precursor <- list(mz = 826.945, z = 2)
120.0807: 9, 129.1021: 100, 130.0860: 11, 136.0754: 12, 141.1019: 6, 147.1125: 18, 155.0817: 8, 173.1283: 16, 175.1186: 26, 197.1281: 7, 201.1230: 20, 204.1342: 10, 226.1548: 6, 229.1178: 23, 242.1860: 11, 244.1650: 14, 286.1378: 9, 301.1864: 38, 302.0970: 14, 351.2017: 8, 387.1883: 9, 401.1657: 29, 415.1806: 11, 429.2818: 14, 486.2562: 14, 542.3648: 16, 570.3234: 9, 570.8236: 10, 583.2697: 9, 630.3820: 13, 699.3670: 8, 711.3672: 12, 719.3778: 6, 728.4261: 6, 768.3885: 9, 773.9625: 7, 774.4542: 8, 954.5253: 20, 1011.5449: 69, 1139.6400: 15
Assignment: VEGDLKGPEADIKGPK 99%
Formula: C72H121N19O25 | Calculated monoisotopic mass: 1651.8781 Da | Explained intensity: 73% | Bond coverage: 12 of 15 | Protein's organism: Homo sapiens
Peaks accounted for: 147.1125 -> y1 +K; 244.1650 -> y2 +P; 301.1864 -> y3 +G; 429.2818 -> y4 +K; 542.3648 -> y5 +I; 728.4261 -> y7 +AD; 954.5253 -> y9 +PE; 1011.5449 -> y10 +G; 1139.6400 -> y11 +K; 570.3234 -> y11++; 229.1178 -> b2 +VE; 286.1378 -> b3 +G; 401.1657 -> b4 +D; 699.3670 -> b7 +LKG; 129.1021 -> y1-H2O; 130.0860 -> y1-NH3; 226.1548 -> y2-H2O; 201.1230 -> a2; 155.0817 -> GP internal; 242.1860 -> LK internal; 302.0970 -> EGD internal; 415.1806 -> EGDL internal; 570.8236 -> y11++ iso1

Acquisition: The biological source of the sample is Homo sapiens. Cleavage enzyme: trypsin. Fragmentation: HCD; instrument: Q Exactive.